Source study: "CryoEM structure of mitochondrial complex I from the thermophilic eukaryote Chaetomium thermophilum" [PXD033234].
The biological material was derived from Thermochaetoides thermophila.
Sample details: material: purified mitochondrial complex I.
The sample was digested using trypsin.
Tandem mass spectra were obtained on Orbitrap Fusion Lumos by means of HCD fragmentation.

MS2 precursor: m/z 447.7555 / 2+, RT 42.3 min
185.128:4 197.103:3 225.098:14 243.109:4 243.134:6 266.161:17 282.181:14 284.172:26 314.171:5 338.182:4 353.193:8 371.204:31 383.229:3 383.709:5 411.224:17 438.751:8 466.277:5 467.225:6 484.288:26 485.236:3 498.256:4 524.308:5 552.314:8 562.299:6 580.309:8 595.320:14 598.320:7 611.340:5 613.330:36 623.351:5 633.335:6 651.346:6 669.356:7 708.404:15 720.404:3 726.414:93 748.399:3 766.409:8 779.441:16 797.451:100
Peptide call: PALEISHK 0.99
Modified residues: none; Formula: C40H67N11O12; Calculated mass: 893.4971 Da; Mass error: -0.7 ppm; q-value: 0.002; Source protein: Mitochondrial heat shock protein 60-like protein (CTHT_0006080, G0RYB3); Species: Chaetomium thermophilum; Observed mass: 893.496 Da; Cleavage: one end was not made by the enzyme; Order taken from the database: none
What each peak is: 185.128 = int AL; 197.103 = int SH-CO; 225.098 = int SH; 243.134 = int LE; 266.161 = y2-H2O; 282.181 = b3; 284.172 = y2; 314.171 = int ALE; 338.182 = int ISH; 353.193 = y3-H2O; 371.204 = y3; 383.229 = a4; 411.224 = b4; 438.751 = precursor-H2O 2+; 466.277 = y4-H2O; 467.225 = int EISH; 484.288 = y4; 524.308 = b5; 595.320 = y5-H2O; 611.340 = b6; 613.330 = y5; 708.404 = y6-H2O; 720.404 = a7; 726.414 = y6; 748.399 = b7; 779.441 = y7-H2O; 797.451 = y7